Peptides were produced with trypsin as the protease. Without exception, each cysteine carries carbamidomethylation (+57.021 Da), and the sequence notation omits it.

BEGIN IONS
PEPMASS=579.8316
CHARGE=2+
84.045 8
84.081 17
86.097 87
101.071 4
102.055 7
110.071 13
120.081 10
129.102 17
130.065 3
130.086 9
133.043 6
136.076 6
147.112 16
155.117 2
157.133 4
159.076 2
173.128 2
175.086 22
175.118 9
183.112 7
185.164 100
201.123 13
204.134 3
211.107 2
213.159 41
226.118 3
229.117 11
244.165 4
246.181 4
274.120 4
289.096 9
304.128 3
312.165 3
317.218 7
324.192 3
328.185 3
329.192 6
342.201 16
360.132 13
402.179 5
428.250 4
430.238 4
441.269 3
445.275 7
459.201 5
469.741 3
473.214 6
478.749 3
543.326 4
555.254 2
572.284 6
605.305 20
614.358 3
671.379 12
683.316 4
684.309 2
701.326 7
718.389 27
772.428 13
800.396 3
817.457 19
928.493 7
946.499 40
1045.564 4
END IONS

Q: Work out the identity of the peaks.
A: 185.164 = a2+, 86.097 = L/I immonium, 213.159 = b2+, 946.499 = y8+, 718.389 = y6+, 605.305 = y5+, 817.457 = y7+, 129.102 = y1-H2O+, 84.081 = K-NH3 immonium, 147.112 = y1+, 342.201 = b3+, 201.123 = int(VE-CO), 360.132 = int(CQA), 229.117 = int(VE), 289.096 = int(CQ), 130.086 = y1-NH3+, 84.045 = E-H2O immonium, 102.055 = E immonium, 317.218 = y3+, 445.275 = y4+, 928.493 = y8-H2O+, 473.214 = int(LCQA), 133.043 = C(cam) immonium, 402.179 = int(LCQ), 459.201 = int(CQAV), 246.181 = y2+, 274.120 = int(LC), 428.250 = y4-NH3+, 1045.564 = y9+, 101.071 = Q immonium, 324.192 = b3-H2O+, 441.269 = b4+, 328.185 = int(VEV), 211.107 = int(VE-H2O)

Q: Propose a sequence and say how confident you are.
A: LVEVLCQAVK 99%

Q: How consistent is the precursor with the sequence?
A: Error +0.7 ppm vs. calculated m/z 579.8312.

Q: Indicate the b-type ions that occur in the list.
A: b2, b3 and b4.

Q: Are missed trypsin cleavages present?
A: Zero missed sites.

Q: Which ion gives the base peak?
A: m/z 185.164 corresponds to a2+, i.e. the first 2 residues (LV), charge 1+, minus CO.